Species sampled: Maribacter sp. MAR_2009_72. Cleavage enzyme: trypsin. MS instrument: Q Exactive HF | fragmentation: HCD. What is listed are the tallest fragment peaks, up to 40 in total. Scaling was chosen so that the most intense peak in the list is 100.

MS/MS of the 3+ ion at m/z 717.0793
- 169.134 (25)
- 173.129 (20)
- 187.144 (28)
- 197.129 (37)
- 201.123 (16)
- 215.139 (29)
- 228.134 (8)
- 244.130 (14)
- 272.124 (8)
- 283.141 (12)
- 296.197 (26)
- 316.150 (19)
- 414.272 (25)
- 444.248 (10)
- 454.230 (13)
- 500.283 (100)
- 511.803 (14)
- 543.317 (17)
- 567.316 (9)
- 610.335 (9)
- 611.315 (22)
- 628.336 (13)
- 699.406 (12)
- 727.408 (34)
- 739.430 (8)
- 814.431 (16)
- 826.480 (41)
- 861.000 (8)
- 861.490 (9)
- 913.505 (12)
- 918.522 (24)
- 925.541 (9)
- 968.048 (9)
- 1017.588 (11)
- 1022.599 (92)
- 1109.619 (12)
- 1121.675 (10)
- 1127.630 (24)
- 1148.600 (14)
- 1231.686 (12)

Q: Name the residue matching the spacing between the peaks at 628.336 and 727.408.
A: A difference of 99.072 is observed; it matches valine (V), residue mass 99.068.

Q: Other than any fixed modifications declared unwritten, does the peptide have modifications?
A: Yes, specifically deamidation on N4.

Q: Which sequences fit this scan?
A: LTVN(+0.98)GVSLDKVPVVVQPGQAK (prob. 95%)

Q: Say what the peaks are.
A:
y(5)	500.28
y(10)	1022.60
y(8)	826.48
b(2)-H2O	197.13
y(7)	727.41
b(2)	215.14
a(2)	187.14
b(3)-H2O	296.20
b(11)	1127.63
y(18)²⁺	918.52
y(6)-NH3	611.32
internal-TVN(+0.98)	316.15
y(2)-NH3	201.12
internal-DK	244.13
y(10)²⁺	511.80
y(6)	628.34
internal-QPG	283.14
b(11)-H2O	1109.62
internal-SLDK	444.25
y(11)	1121.68
y(9)	925.54
y(19)²⁺	968.05
b(6)-H2O	567.32
internal-VQ	228.13
internal-VN(+0.98)G	272.12
y(17)²⁺	861.00

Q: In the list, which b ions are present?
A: b2 and b11.